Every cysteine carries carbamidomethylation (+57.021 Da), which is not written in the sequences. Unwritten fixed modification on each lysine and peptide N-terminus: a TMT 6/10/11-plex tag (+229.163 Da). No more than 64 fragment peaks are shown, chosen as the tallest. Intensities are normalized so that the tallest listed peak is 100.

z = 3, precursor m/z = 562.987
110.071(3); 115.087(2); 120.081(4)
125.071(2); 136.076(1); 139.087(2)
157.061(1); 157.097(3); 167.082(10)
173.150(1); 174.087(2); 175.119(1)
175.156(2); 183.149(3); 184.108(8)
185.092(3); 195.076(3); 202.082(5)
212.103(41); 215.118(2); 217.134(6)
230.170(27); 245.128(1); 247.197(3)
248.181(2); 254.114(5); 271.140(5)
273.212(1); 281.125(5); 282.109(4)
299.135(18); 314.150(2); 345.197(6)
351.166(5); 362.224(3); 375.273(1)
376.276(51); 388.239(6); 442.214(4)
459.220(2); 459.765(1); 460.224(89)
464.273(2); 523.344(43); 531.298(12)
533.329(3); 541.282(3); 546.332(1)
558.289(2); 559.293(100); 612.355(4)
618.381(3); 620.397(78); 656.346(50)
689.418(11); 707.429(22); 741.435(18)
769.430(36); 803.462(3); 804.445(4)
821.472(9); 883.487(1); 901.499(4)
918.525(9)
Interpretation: DDVPIPNSPFK, very high
Mods: only the fixed ones; Chemical formula: C72[13C]8H125N15[15N]2O22; Theoretical neutral mass: 1685.9394 Da; Share of listed intensity explained: 90%; Bonds covered: 10 of 10; Protein match: Filamin-B (FLNB, O75369); Protein positions: 1309-1319; Taxon: Homo sapiens; Neutral mass: 1685.939 Da
Assignments:
559.293 → b3
460.224 → b2
620.397 → y3
376.276 → y1
656.346 → b4
523.344 → y2
212.103 → int(PN)
769.430 → b5
230.170 → cleaved tag
707.429 → y4
299.135 → int(PNS)
741.435 → a5
531.298 → a3
689.418 → y4-H2O
167.082 → int(SP-H2O)
821.472 → y5
918.525 → y6
184.108 → int(PN-CO)
217.134 → int(PF-CO)
345.197 → b1
281.125 → int(PNS-H2O)
202.082 → int(NS)
901.499 → y6-NH3
442.214 → b2-H2O
120.081 → imm F
804.445 → y5-NH3
157.097 → int(SP-CO)
803.462 → y5-H2O
541.282 → b3-H2O
185.092 → int(SP)
174.087 → int(NS-CO)
245.128 → int(PF)
459.765 → y6++

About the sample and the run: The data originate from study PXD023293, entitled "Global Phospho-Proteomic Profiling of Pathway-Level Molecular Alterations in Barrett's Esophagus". The specimen is from Homo sapiens. Sample details: material: esophageal biopsy; multiplexed: Barrett's esophagus, paired adjacent normal and non-Barrett's control biopsies. The peptides result from digestion with trypsin. The measurements were made on Q Exactive HF-X. Fragments with a clear isotope pattern were recalculated as singly charged ions.